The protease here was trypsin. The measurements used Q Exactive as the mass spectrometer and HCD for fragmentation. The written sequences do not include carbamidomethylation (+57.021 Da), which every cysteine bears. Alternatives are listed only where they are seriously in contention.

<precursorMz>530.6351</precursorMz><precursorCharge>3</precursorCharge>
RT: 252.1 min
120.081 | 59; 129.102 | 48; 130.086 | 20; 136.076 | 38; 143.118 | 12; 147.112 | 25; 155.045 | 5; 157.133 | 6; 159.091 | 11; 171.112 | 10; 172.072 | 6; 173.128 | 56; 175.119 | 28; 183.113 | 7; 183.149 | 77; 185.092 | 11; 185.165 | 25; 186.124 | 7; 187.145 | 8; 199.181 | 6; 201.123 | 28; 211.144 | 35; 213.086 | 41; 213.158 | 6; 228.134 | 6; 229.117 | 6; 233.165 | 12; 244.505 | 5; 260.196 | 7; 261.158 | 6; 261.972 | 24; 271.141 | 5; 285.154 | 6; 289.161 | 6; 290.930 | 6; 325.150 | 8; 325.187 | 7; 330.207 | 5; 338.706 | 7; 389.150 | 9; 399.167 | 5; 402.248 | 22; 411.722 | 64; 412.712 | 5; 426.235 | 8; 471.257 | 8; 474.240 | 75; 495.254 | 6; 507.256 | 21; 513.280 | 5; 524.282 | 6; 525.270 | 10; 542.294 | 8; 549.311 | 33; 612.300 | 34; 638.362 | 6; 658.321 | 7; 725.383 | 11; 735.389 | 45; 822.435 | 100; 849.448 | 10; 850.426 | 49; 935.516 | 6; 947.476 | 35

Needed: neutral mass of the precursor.
The value is 1588.883 Da, the product of (m/z − 1.00728) and 3.

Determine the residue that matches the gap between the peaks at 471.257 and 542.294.
That is a gap of 71.037, so it matches alanine (A) (residue mass 71.037).

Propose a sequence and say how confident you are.
1. SIGNVALLPINTSYK (0.99)

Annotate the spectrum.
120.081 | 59 ?; 129.102 | 48 y1-H2O; 130.086 | 20 y1-NH3; 136.076 | 38 Y immonium; 143.118 | 12 ?; 147.112 | 25 y1; 155.045 | 5 ?; 157.133 | 6 ?; 159.091 | 11 ?; 171.112 | 10 ?; 172.072 | 6 ?; 173.128 | 56 a2; 175.119 | 28 ?; 183.113 | 7 b2-H2O; 183.149 | 77 ?; 185.092 | 11 ?; 185.165 | 25 ?; 186.124 | 7 ?; 187.145 | 8 ?; 199.181 | 6 ?; 201.123 | 28 b2; 211.144 | 35 ?; 213.086 | 41 ?; 213.158 | 6 ?; 228.134 | 6 ?; 229.117 | 6 ?; 233.165 | 12 ?; 244.505 | 5 ?; 260.196 | 7 ?; 261.158 | 6 ?; 261.972 | 24 ?; 271.141 | 5 int(GNV); 285.154 | 6 int(IGN); 289.161 | 6 ?; 290.930 | 6 ?; 325.150 | 8 ?; 325.187 | 7 int(PIN); 330.207 | 5 ?; 338.706 | 7 ?; 389.150 | 9 ?; 399.167 | 5 ?; 402.248 | 22 ?; 411.722 | 64 y7++; 412.712 | 5 ?; 426.235 | 8 int(PINT); 471.257 | 8 b5; 474.240 | 75 ?; 495.254 | 6 ?; 507.256 | 21 ?; 513.280 | 5 ?; 524.282 | 6 b6-H2O; 525.270 | 10 b6-NH3; 542.294 | 8 b6; 549.311 | 33 ?; 612.300 | 34 y5; 638.362 | 6 ?; 658.321 | 7 ?; 725.383 | 11 y6; 735.389 | 45 ?; 822.435 | 100 y7; 849.448 | 10 ?; 850.426 | 49 ?; 935.516 | 6 y8; 947.476 | 35 ?
Likely co-fragmented peptide: IPDWFLNR, 2+, precursor 530.78. Ions: y1 175.119, b2 211.144, y2 289.161, y3 402.248, y4 549.311, y5 735.389, y6 850.426, y7 947.476